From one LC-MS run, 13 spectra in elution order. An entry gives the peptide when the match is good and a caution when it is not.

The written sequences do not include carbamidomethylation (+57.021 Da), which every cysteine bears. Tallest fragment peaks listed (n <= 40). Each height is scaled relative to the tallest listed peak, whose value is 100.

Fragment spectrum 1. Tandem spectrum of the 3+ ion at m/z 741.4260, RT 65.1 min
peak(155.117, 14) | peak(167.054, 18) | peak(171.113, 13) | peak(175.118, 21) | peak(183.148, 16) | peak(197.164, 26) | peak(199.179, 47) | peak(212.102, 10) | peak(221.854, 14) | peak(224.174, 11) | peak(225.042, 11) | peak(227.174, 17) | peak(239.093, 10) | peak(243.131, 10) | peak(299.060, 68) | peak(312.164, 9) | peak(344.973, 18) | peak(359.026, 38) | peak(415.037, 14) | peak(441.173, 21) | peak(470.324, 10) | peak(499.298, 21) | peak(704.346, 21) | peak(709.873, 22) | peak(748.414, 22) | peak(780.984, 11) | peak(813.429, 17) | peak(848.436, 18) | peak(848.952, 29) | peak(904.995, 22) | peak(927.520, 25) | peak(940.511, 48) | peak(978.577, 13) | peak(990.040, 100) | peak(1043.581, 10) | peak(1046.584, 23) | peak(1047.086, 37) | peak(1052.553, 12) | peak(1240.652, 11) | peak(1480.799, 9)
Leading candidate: KIVALAEVRPTDSVLEIGPGR at M+2
Posterior probability: 0.90
Interpreted peaks:
y1	175.118
internal GPG	212.102
b2-H2O	224.174
y3-NH3	312.164
y5	499.298
y14++	748.414
y16++	848.436
y17++	904.995
y9	927.520
y18++	940.511
y19++	990.040
y20++	1046.584
y20++ 13C	1047.086
y12	1240.652

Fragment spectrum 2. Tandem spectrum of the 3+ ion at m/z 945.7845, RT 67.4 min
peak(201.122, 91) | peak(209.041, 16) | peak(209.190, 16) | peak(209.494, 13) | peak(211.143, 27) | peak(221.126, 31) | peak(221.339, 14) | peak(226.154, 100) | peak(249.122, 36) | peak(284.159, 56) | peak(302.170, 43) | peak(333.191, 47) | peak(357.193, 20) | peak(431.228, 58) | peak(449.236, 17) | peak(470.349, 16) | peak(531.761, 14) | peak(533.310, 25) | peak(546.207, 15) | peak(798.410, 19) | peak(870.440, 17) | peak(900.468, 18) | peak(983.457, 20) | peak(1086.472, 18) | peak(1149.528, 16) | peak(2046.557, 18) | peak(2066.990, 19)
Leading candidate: TVTFM(ox)PKPIFGDN(deam)GSGMHTHQSIWK at M+2
Posterior probability: 0.65
Next best: TVTFMPKPIFGDNGSGM(ox)HTHQSIWK at M+3 [0.15]; TVTFM(ox)PKPIFGDNGSGMHTHQ(deam)SIWK at M+2 [0.05]
Interpreted peaks for the first candidate:
b2	201.122
internal PI	211.143
internal TF-CO	221.126
internal PK	226.154
internal TF	249.122
b3-H2O	284.159
b3	302.170
y2	333.191
b4-H2O	431.228
b4	449.236
y4	533.310
y6	798.410
b8-H2O	900.468

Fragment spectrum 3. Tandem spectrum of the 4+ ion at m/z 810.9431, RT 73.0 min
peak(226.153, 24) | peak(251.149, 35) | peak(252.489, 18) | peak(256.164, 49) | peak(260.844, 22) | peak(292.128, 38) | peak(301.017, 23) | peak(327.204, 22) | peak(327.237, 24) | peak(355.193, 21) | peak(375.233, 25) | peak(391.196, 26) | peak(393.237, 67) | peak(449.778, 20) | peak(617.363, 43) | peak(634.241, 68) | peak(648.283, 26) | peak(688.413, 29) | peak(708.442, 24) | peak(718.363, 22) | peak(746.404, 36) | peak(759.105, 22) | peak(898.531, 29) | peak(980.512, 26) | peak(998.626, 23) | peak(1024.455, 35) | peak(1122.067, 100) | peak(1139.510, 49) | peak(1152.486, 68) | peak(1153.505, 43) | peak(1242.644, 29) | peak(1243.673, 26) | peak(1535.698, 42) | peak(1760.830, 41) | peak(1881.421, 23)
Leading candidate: LPPVVHLAAVPTGVKPKPEAVDDYEEIVTR at M+1
Posterior probability: 0.90
Interpreted peaks:
internal LAA	256.164
internal KPE	355.193
y3	375.233
b9++	449.778
y5	617.363
y6	746.404
b9	898.531
y20++	1122.067
y9	1139.510
y23++	1242.644
y13	1535.698
y15	1760.830

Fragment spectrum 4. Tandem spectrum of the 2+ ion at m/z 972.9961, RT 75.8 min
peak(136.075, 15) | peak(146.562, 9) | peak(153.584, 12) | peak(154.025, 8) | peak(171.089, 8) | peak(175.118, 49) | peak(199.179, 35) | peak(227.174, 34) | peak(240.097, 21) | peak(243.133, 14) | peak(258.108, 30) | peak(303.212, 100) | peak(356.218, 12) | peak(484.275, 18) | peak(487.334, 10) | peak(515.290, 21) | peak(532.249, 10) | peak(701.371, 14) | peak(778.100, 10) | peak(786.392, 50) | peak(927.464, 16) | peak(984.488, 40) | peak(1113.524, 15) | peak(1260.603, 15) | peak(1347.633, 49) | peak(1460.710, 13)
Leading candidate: LLEQISFEGPEWPDKR at M+1
Posterior probability: 0.99
Interpreted peaks:
y1	175.118
a2	199.179
b2	227.174
internal EQ-H2O	240.097
internal LE	243.133
internal EQ	258.108
y2	303.212
b3	356.218
b4	484.275
y4	515.290
y5	701.371
y7	927.464
y8	984.488
y9	1113.524
y10	1260.603
y11	1347.633
y12	1460.710

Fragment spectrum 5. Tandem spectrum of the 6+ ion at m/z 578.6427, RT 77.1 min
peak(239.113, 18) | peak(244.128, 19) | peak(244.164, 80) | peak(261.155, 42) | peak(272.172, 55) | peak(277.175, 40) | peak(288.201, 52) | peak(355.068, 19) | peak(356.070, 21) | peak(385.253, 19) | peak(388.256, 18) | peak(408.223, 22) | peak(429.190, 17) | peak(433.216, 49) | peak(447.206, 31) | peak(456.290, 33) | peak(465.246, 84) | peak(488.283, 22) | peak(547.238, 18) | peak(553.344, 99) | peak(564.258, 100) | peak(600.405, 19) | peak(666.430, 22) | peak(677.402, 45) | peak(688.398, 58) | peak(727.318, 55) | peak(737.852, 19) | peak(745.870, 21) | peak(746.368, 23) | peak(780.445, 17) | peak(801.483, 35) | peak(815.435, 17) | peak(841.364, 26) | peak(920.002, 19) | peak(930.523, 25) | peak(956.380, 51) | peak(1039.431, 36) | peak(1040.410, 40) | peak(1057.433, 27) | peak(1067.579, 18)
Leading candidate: VLAVANTHTVQDLHEAHAIAHGLHEISLAELR at M+1
Posterior probability: 0.55
Interpreted peaks:
y2	288.201
y4	488.283
y6	688.398
y7	801.483
y8	930.523
y9	1067.579

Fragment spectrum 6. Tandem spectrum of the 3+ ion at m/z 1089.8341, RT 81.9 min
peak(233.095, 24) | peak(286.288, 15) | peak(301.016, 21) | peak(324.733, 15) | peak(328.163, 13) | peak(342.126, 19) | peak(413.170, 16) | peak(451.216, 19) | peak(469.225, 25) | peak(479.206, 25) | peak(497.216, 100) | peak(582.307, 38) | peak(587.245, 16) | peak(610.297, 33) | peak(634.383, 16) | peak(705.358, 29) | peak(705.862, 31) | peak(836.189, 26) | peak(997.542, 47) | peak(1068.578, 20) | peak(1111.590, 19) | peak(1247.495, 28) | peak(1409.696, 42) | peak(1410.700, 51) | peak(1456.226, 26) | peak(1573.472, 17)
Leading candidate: EMVHIPAGPFTMGSNDGDPDEAPEHQVFLK at M+2
Posterior probability: 0.60
Interpreted peaks:
a2	233.095
internal PDE	342.126
b4-H2O	479.206
b4	497.216
a5	582.307
b5	610.297
y5	634.383
y12++	705.358
y12++ 13C	705.862
y8	997.542
y9	1068.578
y12	1409.696
y12 13C	1410.700

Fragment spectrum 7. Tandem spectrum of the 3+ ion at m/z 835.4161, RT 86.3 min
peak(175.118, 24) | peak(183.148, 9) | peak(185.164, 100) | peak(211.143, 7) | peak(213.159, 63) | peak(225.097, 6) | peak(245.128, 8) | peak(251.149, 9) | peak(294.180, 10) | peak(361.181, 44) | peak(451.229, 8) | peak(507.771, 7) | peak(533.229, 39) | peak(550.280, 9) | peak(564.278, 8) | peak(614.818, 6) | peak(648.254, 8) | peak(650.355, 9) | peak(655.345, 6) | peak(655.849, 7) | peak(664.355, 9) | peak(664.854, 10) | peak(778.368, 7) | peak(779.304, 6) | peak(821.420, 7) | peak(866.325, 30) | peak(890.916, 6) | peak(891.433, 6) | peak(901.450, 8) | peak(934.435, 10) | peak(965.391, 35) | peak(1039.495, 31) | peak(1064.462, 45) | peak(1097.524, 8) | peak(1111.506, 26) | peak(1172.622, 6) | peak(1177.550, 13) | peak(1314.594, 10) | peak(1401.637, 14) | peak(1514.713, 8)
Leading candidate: VIVDPLSHEISHIVVSMN(deam)GDGER
Posterior probability: 0.99
Interpreted peaks:
y1	175.118
internal PL-CO	183.148
a2	185.164
internal PL	211.143
b2	213.159
internal SH	225.097
internal HI	251.149
y3	361.181
y5	533.229
internal PLSHE	564.278
y6	648.254
b12-H2O++	655.345
b12-H2O++ 13C	655.849
b12++	664.355
b12++ 13C	664.854
y7	779.304
y8	866.325
y16++	890.916
y17++	934.435
y9	965.391
y19++	1039.495
y10	1064.462
b11-H2O	1172.622
y11	1177.550
y12	1314.594
y13	1401.637
y14	1514.713

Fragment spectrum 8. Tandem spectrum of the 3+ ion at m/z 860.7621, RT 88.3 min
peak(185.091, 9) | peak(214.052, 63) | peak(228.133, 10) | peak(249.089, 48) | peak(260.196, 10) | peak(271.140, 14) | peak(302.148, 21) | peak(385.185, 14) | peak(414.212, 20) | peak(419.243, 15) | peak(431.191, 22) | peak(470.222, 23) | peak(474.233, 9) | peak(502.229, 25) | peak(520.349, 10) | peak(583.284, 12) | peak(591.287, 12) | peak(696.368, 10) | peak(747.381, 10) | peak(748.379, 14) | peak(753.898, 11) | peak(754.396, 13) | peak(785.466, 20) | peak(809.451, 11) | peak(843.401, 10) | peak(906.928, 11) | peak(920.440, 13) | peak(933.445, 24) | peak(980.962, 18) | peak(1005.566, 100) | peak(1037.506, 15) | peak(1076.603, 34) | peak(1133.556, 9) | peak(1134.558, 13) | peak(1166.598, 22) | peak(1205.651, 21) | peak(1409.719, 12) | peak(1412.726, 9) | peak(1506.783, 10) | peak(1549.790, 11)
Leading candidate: TM(ox)PGSLDEALHNLEK(fo)DHQFLLK
Posterior probability: 0.35
Interpreted peaks:
b2-CH4SO	185.091
b2	249.089
y2	260.196
y4	520.349
y6	785.466
y20++	1166.598
y12	1549.790

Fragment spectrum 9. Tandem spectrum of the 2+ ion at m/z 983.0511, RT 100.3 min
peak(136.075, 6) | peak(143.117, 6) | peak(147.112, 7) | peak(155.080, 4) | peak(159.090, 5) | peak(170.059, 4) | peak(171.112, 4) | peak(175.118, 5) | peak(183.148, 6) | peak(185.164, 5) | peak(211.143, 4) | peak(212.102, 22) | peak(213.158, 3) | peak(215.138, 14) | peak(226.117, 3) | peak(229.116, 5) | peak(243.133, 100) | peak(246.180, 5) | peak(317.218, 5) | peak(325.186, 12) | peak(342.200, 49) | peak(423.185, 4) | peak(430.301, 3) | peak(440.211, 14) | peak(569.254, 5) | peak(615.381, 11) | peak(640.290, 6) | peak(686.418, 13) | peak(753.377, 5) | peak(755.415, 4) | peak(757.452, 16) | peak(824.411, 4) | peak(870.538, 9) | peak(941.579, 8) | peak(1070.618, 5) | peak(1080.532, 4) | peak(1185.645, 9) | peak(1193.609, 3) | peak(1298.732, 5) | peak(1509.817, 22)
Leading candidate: LEVLPNLDEALAAGQLAVK at M+1
Posterior probability: 0.99
Interpreted peaks:
internal AV-CO	143.117
y1	147.112
internal AV	171.112
internal LP-CO	183.148
internal VL-CO	185.164
internal LP	211.143
internal PN	212.102
internal VL	213.158
a2	215.138
internal EV	229.116
b2	243.133
y2	246.180
y3	317.218
internal LPN	325.186
b3	342.200
y4	430.301
internal PNLD	440.211
internal PNLDE	569.254
y6	615.381
internal PNLDEA	640.290
y7	686.418
y15++	755.415
y8	757.452
y9	870.538
y10	941.579
y11	1070.618
y12	1185.645
y13	1298.732
y15	1509.817

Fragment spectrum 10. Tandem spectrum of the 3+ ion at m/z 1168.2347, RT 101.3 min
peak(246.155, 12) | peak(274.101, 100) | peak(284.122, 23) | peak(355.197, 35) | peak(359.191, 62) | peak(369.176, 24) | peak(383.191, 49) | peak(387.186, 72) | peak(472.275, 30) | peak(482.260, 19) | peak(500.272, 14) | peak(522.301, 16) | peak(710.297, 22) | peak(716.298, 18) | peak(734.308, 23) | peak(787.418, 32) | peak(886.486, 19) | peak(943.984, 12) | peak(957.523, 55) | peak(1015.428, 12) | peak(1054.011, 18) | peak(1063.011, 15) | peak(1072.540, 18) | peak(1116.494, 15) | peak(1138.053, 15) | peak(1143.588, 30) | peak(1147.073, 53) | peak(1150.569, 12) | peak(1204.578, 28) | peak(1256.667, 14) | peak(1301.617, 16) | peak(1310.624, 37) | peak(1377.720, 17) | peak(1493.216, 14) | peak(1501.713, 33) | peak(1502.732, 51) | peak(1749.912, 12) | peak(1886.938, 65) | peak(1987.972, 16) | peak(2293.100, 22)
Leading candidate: SEGLLPEGVPDDPAHTPAMTTELADAVHQYLAR at M+1
Posterior probability: 0.99
Interpreted peaks:
y2	246.155
b3	274.101
internal PEG	284.122
a4	359.191
b4-H2O	369.176
internal PEGV	383.191
b4	387.186
a5	472.275
b5-H2O	482.260
b5	500.272
y4	522.301
y6	787.418
y7	886.486
y17++	943.984
y8	957.523
y19-H2O++	1054.011
y19++	1063.011
y9	1072.540
y21-H2O++	1138.053
y10	1143.588
y21++	1147.073
y22++	1204.578
y11	1256.667
y24-H2O++	1301.617
y24++	1310.624
y28-NH3++	1493.216
y28++	1501.713
y17	1886.938
y18	1987.972
y21	2293.100

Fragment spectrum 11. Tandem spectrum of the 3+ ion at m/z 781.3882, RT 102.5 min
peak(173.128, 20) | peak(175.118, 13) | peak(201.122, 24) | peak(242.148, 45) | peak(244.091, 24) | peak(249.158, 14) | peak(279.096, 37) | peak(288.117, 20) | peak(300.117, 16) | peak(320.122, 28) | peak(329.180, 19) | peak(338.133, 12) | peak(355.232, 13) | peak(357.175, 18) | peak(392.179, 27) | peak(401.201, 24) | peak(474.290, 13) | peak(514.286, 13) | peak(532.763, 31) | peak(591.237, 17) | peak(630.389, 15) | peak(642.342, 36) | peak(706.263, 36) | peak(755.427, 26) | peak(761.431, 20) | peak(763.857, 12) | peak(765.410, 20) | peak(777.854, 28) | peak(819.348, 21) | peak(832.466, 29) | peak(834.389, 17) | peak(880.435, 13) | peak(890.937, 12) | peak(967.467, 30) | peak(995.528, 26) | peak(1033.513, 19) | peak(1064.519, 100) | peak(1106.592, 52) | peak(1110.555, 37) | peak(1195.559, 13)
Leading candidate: IQISEALYDIMPSDYQDLVK at M+1
Posterior probability: 0.99
Interpreted peaks:
b2	242.148
internal SEA	288.117
internal PSD	300.117
internal QIS	329.180
b3	355.232
internal QDL	357.175
internal LYD	392.179
internal ISEA	401.201
y4	474.290
y9++	532.763
internal PSDYQ	591.237
b6	642.342
internal PSDYQD	706.263
b7	755.427
y6	765.410
y7	880.435
y8	967.467
b9	1033.513
y9	1064.519
y10	1195.559

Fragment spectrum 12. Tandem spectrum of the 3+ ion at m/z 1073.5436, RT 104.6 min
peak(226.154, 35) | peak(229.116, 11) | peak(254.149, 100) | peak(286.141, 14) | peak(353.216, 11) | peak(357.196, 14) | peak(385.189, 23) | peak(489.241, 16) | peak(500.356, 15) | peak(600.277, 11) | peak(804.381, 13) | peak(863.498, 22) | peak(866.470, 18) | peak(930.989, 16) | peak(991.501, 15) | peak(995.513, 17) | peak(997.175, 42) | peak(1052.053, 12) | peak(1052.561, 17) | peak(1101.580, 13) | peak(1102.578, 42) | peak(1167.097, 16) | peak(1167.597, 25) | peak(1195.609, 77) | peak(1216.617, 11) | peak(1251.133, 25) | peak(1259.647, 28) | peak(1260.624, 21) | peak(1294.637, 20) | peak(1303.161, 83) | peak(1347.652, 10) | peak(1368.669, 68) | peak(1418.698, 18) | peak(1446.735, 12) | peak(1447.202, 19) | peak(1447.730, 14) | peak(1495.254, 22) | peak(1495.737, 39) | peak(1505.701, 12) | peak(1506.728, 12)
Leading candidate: EVPGVMSQGETLEELQENIRDAYELVLR at M+1
Posterior probability: 0.90
Interpreted peaks:
b2	229.116
internal VPG	254.149
internal VPGV	353.216
internal PGVM	385.189
y4	500.356
internal PGVMSQ	600.277
y7	863.498
y14++	866.470
y15++	930.989
y16++	995.513
y17++	1052.053
y17++ 13C	1052.561
y18++	1102.578
y19++	1167.097
y19++ 13C	1167.597
y20++	1195.609
y21-NH3++	1251.133
y21++	1259.647
y22-NH3++	1294.637
y22++	1303.161
y23++	1368.669
y25++	1446.735
y26++	1495.254

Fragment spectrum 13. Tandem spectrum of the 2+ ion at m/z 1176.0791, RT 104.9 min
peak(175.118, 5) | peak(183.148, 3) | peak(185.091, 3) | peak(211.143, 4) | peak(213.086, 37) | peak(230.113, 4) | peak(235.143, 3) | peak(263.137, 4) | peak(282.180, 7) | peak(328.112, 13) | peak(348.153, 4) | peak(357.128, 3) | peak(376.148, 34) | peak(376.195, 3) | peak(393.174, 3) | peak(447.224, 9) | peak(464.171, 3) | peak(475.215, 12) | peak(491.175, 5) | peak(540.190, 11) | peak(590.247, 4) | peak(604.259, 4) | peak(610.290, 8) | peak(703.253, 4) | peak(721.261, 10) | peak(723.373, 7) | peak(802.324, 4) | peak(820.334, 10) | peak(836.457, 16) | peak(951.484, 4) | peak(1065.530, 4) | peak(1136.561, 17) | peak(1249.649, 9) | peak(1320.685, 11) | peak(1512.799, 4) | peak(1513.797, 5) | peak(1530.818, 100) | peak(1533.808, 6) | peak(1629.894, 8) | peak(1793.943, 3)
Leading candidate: ETDPDYVPLAIANDILGGSSFR at M+1
Posterior probability: 0.99
Interpreted peaks:
y1	175.118
internal PL-CO	183.148
internal PL	211.143
b2-H2O	213.086
internal YV-CO	235.143
internal YV	263.137
internal PLA	282.180
b3-H2O	328.112
internal PDY	376.148
internal PDYV	475.215
internal DPDY	491.175
b5-H2O	540.190
y6	610.290
b6-H2O	703.253
b6	721.261
y7	723.373
b7-H2O	802.324
b7	820.334
y8	836.457
y9	951.484
y10	1065.530
y11	1136.561
y12	1249.649
y13	1320.685
y15-H2O	1512.799
y15-NH3	1513.797
y15	1530.818
y16	1629.894

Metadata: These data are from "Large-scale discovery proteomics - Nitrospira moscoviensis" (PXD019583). Biological source: Nitrospira moscoviensis. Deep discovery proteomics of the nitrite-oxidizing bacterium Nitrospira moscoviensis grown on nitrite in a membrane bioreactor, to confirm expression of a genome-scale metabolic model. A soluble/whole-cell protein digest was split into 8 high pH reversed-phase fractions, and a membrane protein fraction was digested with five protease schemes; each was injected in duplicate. Sample details: run type: fraction series; strain: M-1; genome: NZ_CP011801.1; material: cells; medium: NOB mineral salts medium with nitrite; setting: membrane bioreactor, steady state; extract: soluble protein fraction, high pH reversed-phase fractionated; fraction: high pH fraction 6. Cleavage enzyme: trypsin. The instrument in this experiment was Q Exactive.